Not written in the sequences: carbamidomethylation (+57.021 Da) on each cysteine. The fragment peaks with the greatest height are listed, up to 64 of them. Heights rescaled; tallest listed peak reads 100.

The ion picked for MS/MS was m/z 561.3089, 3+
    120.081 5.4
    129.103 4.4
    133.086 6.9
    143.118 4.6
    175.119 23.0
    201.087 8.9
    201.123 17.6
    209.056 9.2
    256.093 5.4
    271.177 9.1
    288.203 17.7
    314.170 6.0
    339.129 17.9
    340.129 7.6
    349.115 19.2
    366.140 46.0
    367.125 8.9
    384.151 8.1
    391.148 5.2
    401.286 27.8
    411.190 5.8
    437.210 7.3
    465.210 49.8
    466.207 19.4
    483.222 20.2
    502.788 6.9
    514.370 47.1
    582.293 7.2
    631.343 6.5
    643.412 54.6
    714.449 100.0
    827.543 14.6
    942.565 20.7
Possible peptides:
1. [Gln->pyro-Glu]-QNGTVVGTDIAELLLR	99%
Mods: cyclisation to pyroglutamate on the N-terminus
Molecular formula: C73H124N20O25
Calculated monoisotopic mass: 1680.9046 Da
Share of listed intensity explained: 78%
Bond coverage: 10 of 15
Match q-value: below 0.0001
Source protein: Protein transport protein Sec16A (SEC16A, O15027)
Protein positions: 1547-1562
Taxon: Homo sapiens
Precursor neutral mass: 1680.905 Da
What each peak is: 175.119: y(1); 201.087: internal AE; 201.123: internal TV; 209.056: b(2)-NH3; 271.177: y(2)-NH3; 288.203: y(2); 314.170: internal IAE; 366.140: b(4)-H2O; 367.125: b(4)-NH3; 384.151: b(4); 401.286: y(3); 465.210: b(5)-H2O; 483.222: b(5); 514.370: y(4); 582.293: b(6); 643.412: y(5); 714.449: y(6); 942.565: y(8)

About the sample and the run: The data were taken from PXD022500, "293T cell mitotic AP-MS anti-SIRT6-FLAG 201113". The biological source of the sample is Homo sapiens. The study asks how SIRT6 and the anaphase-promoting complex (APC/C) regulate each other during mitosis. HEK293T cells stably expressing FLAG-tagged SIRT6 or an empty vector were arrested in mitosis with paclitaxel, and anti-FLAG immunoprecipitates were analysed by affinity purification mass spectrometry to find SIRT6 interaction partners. Sample conditions: strain: HEK293T; material: cells; treatment: paclitaxel (mitotic arrest); time: mitosis; medium: DMEM with 10% fetal bovine serum; extract: anti-FLAG immunoprecipitation, in-gel digest. The enzyme used for digestion was trypsin. Spectra from Q Exactive HF, fragmentation method HCD.